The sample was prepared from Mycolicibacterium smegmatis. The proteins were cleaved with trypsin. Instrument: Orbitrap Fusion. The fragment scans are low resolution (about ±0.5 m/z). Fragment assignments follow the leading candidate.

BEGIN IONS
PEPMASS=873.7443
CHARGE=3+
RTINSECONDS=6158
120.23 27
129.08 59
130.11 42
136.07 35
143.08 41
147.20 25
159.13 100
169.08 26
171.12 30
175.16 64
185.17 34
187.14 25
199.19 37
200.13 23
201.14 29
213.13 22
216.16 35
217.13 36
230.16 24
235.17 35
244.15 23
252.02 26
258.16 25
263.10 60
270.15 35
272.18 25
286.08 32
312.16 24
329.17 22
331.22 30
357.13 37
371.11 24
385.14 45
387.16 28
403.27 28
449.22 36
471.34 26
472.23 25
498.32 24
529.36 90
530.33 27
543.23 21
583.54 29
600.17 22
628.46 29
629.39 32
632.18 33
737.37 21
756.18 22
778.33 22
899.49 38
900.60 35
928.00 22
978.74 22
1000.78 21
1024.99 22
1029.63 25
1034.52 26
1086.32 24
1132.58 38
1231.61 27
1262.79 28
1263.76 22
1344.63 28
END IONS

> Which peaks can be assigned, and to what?
y1 147.20, y3 331.22, y5 529.36, y9 899.49, y11++ 583.54, y12 1262.79, y12++ 632.18, y17+++ 629.39, y18++ 978.74, y20++ 1086.32, b2 263.10, b3 449.22, y1-H2O 129.08, a2 235.17, immonium F 120.23, immonium W 159.13, y5 M+1 530.33, y12 M+1 1263.76

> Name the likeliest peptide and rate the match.
1. M[+15.9949]DWSQAFDSWSPHELSGIPTALK: firm, 99%

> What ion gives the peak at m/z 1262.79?
The signal at m/z 1262.79 is annotated y12: the last 12 residues (PHELSGIPTALK), charge 1+.

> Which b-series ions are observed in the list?
b2 and b3.